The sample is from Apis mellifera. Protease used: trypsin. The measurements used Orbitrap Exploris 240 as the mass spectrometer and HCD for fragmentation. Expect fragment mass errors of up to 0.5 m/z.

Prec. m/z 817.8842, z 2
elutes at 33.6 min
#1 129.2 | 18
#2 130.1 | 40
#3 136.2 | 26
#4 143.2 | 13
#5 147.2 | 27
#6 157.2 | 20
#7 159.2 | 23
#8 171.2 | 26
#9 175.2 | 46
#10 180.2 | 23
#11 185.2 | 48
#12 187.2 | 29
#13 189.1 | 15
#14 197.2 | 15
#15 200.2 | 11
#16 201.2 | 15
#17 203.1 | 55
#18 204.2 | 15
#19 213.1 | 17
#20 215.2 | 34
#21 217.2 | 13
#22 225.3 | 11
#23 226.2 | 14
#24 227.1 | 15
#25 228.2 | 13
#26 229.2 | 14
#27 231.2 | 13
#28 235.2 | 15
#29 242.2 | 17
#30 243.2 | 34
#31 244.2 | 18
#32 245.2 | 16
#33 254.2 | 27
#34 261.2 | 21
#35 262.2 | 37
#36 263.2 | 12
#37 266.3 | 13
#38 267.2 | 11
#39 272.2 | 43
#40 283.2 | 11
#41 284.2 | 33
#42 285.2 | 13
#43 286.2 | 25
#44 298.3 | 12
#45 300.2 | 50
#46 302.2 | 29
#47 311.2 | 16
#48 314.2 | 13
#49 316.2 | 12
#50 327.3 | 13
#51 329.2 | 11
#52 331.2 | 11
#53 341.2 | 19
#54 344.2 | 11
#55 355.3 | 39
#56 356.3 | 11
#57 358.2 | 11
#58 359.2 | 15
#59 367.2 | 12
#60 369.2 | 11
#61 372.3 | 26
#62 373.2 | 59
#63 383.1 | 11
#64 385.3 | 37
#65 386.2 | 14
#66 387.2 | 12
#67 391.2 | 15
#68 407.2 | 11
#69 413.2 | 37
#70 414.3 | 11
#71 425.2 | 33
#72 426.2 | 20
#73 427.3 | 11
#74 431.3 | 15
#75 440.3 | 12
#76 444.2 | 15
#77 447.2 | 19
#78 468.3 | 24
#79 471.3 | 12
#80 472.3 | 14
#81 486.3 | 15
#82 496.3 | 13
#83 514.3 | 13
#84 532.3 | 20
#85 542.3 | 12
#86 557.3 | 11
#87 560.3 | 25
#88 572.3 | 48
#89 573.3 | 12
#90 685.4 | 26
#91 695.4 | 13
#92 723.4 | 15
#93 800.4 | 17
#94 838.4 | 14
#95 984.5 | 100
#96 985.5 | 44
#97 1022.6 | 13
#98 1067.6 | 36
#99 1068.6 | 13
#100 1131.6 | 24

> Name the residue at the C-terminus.
K, lysine.

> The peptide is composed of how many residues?
Peptide length = 14 residues.

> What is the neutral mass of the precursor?
First m/z − 1.00728, then × 2: 1633.754 Da.

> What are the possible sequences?
TTSTIM(ox)PSDIFYDK
Confidence: 99%

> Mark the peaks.
130.1: y1-NH3, 136.2: immonium Y, 147.2: y1, 175.2: a2, 185.2: b2-H2O, 203.1: b2, 262.2: y2 or a3, 272.2: b3-H2O, 373.2: b4-H2O, 391.2: b4, 425.2: y3, 486.3: b5-H2O, 572.3: y4, 573.3: y4 isotope, 685.4: y5, 800.4: y6, 984.5: y8, 985.5: y8 isotope, 1131.6: y9

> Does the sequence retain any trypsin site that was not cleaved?
None.

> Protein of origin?
Hexamerin 70c (Hex70c, A0A8U1C2Y4), residues 569 to 582.

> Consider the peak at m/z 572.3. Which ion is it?
The peak at m/z 572.3 is y4: the last 4 residues (FYDK), charge 1+.